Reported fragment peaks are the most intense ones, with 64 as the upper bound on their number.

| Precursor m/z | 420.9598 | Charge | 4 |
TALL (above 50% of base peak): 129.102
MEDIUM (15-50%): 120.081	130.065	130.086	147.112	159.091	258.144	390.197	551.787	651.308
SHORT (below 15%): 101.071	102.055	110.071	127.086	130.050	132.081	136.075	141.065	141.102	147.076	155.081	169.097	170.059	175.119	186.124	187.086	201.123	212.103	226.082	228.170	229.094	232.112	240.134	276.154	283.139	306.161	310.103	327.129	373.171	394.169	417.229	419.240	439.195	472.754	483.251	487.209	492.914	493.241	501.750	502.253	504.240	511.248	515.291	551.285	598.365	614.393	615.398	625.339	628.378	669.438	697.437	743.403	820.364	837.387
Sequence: [Acetyl]-M[Oxidation]QNGKVKWFNNEK, 0.99
Precursor mass error: +0.7 ppm | Explained intensity: 54% | Bonds covered: 7 of 12 | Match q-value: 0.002
Fragment ions: [(147.112, "y1"), (276.154, "y2"), (390.197, "y3"), (504.240, "y4"), (651.308, "y5"), (837.387, "y6"), (625.339, "y10++"), (417.229, "y10+++"), (129.102, "y1-H2O"), (130.086, "y1-NH3"), (258.144, "y2-H2O"), (373.171, "y3-NH3"), (487.209, "y4-NH3"), (820.364, "y6-NH3"), (101.071, "Imm-Q"), (102.055, "Imm-E"), (120.081, "Imm-F"), (159.091, "Imm-W")]

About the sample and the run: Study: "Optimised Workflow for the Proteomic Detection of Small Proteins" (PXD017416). Sample species: Bacillus subtilis subsp. subtilis str. 168. Conditions of this sample: strain: 168 trp+; material: cells (intracellular proteins); extract: Lys-C digest; method: Q Exactive, HCD. The spectra were recorded with HCD fragmentation.